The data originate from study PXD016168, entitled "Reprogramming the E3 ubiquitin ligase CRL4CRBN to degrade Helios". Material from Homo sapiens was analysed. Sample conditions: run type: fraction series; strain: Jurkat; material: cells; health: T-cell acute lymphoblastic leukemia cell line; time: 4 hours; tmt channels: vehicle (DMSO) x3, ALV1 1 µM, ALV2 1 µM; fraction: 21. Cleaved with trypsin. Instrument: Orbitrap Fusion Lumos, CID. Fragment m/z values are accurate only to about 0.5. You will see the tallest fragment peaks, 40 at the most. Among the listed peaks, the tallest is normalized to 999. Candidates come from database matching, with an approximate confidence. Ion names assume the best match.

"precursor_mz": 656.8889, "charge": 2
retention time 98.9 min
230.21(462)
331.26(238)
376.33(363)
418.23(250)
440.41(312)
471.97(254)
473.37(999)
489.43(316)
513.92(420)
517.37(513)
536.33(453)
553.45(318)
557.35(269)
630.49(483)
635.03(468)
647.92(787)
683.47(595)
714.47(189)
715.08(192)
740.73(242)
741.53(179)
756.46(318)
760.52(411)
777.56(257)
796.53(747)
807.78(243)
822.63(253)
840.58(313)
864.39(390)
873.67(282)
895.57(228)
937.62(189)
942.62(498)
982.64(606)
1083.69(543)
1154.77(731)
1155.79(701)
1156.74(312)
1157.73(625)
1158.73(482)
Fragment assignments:
331.26,b1+
376.33,y1+
418.23,b2+
489.43,a3+
517.37,b3+
536.33,y2+
630.49,b4+
647.92,p-H2O++
683.47,y3+
777.56,b5+
796.53,y4+
895.57,y5+
937.62,b6+
982.64,y6+
Possible identities:
1. (tmt)-TSVLFC(cam)K(tmt), firm
Molecular formula: C54[13C]8H103N11[15N]2O15S
Precursor mass error: +0.5 ppm
Intensity explained: 37%
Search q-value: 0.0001
Protein match: Isoform 2 of Bromodomain-containing protein 1 (BRD1, O95696-2)
Location: 881-887
Protein's organism: Homo sapiens
Precursor neutral mass: 1311.763 Da
Order not shown by the fragments: none